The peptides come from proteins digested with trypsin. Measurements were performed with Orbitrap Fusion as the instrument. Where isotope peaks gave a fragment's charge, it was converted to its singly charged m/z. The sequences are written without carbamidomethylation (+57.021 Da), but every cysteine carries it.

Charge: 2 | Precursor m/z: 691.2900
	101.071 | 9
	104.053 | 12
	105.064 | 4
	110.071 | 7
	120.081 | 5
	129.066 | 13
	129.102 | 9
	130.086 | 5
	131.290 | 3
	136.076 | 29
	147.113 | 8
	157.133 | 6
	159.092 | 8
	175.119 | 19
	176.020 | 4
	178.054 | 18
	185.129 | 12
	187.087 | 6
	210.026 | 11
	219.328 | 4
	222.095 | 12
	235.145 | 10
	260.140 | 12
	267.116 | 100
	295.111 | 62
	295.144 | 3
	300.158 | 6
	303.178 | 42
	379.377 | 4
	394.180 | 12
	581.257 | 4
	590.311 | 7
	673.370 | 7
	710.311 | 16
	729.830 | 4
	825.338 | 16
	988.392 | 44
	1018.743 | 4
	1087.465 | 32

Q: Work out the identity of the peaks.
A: 101.071 (immonium Q), 104.053 (immonium M), 136.076 (immonium Y), 175.119 (y1), 267.116 (a2), 295.111 (b2), 303.178 (y2), 394.180 (b3), 710.311 (y5), 825.338 (y6), 988.392 (y7), 1087.465 (y8)

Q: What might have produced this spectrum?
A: MYVYDEYDQR
ID confidence: 0.99

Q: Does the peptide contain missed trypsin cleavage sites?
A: Count: 0.

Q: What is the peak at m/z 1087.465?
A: m/z 1087.465 is y8: the last 8 residues (VYDEYDQR), charge 1+.